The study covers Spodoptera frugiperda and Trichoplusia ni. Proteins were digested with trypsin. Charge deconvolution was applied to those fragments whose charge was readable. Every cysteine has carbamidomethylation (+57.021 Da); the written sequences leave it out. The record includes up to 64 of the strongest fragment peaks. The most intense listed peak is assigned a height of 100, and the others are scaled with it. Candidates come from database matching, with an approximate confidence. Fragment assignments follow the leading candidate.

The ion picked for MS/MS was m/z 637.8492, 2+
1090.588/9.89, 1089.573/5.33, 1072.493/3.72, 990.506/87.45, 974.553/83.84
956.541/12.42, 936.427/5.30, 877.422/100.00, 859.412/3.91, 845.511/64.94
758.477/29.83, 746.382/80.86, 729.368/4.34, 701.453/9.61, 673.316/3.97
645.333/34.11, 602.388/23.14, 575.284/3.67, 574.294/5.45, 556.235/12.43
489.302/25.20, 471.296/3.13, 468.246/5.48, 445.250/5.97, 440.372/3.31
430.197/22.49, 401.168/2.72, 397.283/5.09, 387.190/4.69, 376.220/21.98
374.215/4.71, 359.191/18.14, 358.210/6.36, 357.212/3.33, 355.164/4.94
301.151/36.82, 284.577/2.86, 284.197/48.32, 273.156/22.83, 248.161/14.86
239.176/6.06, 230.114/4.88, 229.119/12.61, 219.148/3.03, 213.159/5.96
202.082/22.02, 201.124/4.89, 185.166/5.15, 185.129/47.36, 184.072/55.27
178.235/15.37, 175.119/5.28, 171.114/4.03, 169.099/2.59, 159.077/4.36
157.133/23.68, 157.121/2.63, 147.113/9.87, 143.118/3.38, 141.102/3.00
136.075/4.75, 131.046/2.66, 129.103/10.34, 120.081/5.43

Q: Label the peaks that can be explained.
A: 147.113 -> y1 +K; 248.161 -> y2 +T; 376.220 -> y3 +Q; 489.302 -> y4 +I; 602.388 -> y5 +L; 701.453 -> y6 +V; 758.477 -> y7 +G; 845.511 -> y8 +S; 974.553 -> y9 +E; 131.046 -> b1 +(carb)-S; 202.082 -> b2 +A; 301.151 -> b3 +V; 430.197 -> b4 +E; 673.316 -> b7 +SGV; 129.103 -> y1-H2O; 358.210 -> y3-H2O; 359.191 -> y3-NH3; 471.296 -> y4-H2O; 956.541 -> y9-H2O; 184.072 -> b2-H2O; 556.235 -> b6-H2O; 273.156 -> a3; 143.118 -> int AV-CO; 171.114 -> int AV; 185.166 -> int VL-CO; 201.124 -> int VE-CO; 213.159 -> int VL; 229.119 -> int VE; 230.114 -> int QT; 357.212 -> int SGVL; 387.190 -> int AVES

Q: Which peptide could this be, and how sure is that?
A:
1. (carb)-SAVESGVLIQTK: 0.90

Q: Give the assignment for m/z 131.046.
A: For m/z 131.046, the assignment is b1: the first residue (S), charge 1+.

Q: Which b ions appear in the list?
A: b1, b2, b3, b4 and b7.

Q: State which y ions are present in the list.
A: y1, y2, y3, y4, y5, y6, y7, y8 and y9.